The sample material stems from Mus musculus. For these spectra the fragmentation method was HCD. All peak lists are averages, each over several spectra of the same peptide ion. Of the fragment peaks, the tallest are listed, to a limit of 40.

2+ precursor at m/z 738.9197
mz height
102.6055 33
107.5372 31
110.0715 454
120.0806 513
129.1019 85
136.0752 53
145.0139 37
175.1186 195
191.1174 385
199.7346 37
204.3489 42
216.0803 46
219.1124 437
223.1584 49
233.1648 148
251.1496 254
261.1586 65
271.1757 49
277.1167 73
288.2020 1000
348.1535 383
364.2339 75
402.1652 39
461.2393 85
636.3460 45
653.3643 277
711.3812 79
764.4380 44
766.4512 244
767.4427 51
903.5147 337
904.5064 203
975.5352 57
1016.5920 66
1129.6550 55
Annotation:
m/z 175.1186: y(1)+
m/z 288.2020: y(2)+
m/z 653.3643: y(5)+
m/z 766.4512: y(6)+
m/z 903.5147: y(7)+
m/z 1016.5920: y(8)+
m/z 219.1124: b(2)+
m/z 348.1535: b(3)+
m/z 461.2393: b(4)+
m/z 711.3812: b(6)+
m/z 271.1757: y(2)-NH3+
m/z 636.3460: y(5)-NH3+
m/z 191.1174: a(2)+
m/z 223.1584: internal LH-CO
m/z 251.1496: internal LH
m/z 277.1167: internal FE
m/z 364.2339: internal ILH
m/z 110.0715: Imm-H
m/z 120.0806: Imm-F
m/z 767.4427: y(6)+ M+1
m/z 904.5064: y(7)+ M+1
Best candidate: AFEILHLHLDLR
Est. probability: 0.99
Other candidates: none
Molecular formula: C69H109N19O17 | Backbone bonds with an ion: 8 of 11 | From protein: Aminopeptidase B (Rnpep, Q8VCT3) | Residues: 33-44 | Taxon: Mus musculus